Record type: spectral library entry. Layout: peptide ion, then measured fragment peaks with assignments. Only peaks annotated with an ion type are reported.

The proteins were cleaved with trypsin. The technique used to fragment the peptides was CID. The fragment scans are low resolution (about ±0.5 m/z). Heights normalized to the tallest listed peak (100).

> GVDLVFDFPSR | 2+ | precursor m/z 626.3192
272.2 6 b(3)
357.3 7 a(4)
359.3 16 y(3)
385.2 13 b(4)
456.3 11 a(5)
466.3 3 b(5)-H2O
484.3 29 b(5)
488.3 3 y(4)-H2O
489.3 3 y(4)-NH3
506.3 11 y(4)
728.3 2 b(7)-H2O
746.4 9 b(7)
768.4 100 y(6)
867.5 24 y(7)
875.5 2 b(8)-H2O
893.5 15 b(8)
980.6 3 y(8)
1095.5 3 y(9)
Assignment confidence: 99%

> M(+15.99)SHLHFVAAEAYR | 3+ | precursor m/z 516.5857
311.9 9 b(5) 2+
338.3 8 y(2)
376.4 9 b(6)-H2O 2+
385.4 60 b(6) 2+
434.8 71 b(7) 2+
538.2 27 y(4)
539.2 8 y(4) isotope
570.4 12 b(10) 2+
588.9 7 y(10) 2+
609.3 42 y(5)
610.3 14 y(5) isotope
622.3 29 b(5)
623.3 9 b(5) isotope
657.6 15 y(11) 2+
680.4 100 y(6)
681.3 30 y(6) isotope
769.4 13 b(6)
770.4 7 b(6) isotope
779.4 16 y(7)
Assignment confidence: 99%